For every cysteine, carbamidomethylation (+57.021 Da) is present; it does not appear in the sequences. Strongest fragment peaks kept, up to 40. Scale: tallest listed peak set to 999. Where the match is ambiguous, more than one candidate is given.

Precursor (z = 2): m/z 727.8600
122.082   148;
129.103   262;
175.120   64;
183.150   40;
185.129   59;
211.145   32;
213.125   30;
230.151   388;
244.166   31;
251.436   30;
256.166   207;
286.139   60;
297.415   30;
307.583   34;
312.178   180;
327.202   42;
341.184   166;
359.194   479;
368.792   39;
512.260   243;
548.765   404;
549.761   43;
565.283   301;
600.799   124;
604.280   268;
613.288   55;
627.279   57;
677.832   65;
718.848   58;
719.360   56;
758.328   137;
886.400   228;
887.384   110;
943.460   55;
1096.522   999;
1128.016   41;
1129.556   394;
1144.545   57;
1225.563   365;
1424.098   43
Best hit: TKEPIQMDAEHR, 99%
Modified residues: none | Chemical formula: C60H99N19O21S | Theoretical neutral mass: 1453.6984 Da | Share of listed intensity explained: 62% | Source protein: HAUS augmin-like complex subunit 6 (HAUS6, Q7Z4H7) | Organism: Homo sapiens | Observed mass: 1453.705 Da
Ion assignments:
175.12: y1
312.18: y2
512.26: y4
758.33: y6
1096.52: y9
548.77: y9++
1225.56: y10
613.29: y10++
230.15: b2
359.19: b3
943.46: b8
604.28: y10-H2O++
213.13: b2-NH3
341.18: b3-H2O
718.85: parent-H2O++
183.15: internal PI-CO
211.15: internal PI

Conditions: Derived from Homo sapiens. The protein sample was treated with trypsin for digestion. Tandem mass spectra were obtained by HCD.